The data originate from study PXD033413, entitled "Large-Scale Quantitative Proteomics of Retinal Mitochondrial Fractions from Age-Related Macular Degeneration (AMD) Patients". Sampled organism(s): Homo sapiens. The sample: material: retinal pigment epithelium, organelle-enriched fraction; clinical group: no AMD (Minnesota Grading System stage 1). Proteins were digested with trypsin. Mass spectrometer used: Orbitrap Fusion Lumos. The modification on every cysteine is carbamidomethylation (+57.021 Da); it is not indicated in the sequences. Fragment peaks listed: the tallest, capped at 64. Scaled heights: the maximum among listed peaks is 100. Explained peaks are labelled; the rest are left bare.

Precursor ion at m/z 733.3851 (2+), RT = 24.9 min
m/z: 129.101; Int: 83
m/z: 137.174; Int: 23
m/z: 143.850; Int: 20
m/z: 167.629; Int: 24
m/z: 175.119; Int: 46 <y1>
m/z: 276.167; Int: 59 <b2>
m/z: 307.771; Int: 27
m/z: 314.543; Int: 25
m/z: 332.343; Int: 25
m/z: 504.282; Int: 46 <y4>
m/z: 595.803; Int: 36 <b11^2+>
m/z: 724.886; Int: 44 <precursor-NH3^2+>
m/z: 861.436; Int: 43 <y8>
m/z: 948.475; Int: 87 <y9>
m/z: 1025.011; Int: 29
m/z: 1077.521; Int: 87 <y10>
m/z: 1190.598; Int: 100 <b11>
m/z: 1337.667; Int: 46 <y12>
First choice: KFLESGGKDVETR
Estimated confidence: 99%
Chemical formula: C63H104N18O22; Theoretical neutral mass: 1464.7573 Da; Mass error: -1.1 ppm; Bond coverage: 8 of 12; From protein: PTB domain-containing engulfment adapter protein 1 (GULP1, Q9UBP9); Location: 151-163; Species: Homo sapiens; Precursor neutral mass: 1464.756 Da